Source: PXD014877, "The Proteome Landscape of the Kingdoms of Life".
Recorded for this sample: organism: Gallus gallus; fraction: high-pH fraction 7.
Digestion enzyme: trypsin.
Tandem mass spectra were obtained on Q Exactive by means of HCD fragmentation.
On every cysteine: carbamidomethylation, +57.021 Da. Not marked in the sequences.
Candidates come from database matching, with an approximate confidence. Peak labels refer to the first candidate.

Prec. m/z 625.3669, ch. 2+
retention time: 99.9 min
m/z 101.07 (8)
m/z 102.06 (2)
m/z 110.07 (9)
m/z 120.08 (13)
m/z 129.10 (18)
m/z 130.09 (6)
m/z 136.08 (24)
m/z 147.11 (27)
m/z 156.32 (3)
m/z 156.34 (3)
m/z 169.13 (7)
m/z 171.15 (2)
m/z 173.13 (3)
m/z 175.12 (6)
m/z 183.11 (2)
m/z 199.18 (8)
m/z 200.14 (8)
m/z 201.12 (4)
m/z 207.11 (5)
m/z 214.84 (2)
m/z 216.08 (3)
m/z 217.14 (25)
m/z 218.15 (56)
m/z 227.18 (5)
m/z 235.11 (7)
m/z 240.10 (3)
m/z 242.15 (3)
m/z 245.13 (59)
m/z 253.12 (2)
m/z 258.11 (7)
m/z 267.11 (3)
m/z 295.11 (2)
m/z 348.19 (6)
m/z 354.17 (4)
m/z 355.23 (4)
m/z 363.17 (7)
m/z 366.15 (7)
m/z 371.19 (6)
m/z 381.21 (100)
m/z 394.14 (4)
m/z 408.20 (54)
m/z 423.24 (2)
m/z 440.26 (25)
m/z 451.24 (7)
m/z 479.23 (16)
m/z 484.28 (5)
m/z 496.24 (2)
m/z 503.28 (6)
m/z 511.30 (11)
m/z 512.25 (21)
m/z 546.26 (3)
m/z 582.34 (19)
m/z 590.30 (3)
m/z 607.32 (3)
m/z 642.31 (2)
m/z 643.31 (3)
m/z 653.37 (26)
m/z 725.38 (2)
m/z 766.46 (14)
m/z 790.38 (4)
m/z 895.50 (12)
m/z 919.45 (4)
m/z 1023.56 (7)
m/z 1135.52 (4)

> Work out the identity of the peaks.
  175.12 y(1)
  440.26 y(4)
  511.30 y(5)
  582.34 y(6)
  653.37 y(7)
  766.46 y(8)
  895.50 y(9)
  1023.56 y(10)
  227.18 b(2)
  355.23 b(3)
  484.28 b(4)
  423.24 y(4)-NH3
  503.28 y(10)-H2O 2+
  199.18 a(2)
  371.19 LQE internal
  101.07 immonium Q
  102.06 immonium E

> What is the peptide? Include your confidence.
LLQELAAAPPAR (confidence 99%)

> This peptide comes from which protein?
Nucleolar protein 7 (NOL7, A0A8V0Y1T2, Gallus gallus), residues 84 to 95.

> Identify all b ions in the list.
b2, b3 and b4.

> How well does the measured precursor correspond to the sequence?
Theoretical m/z = 625.3668, thus error = +0.2 ppm.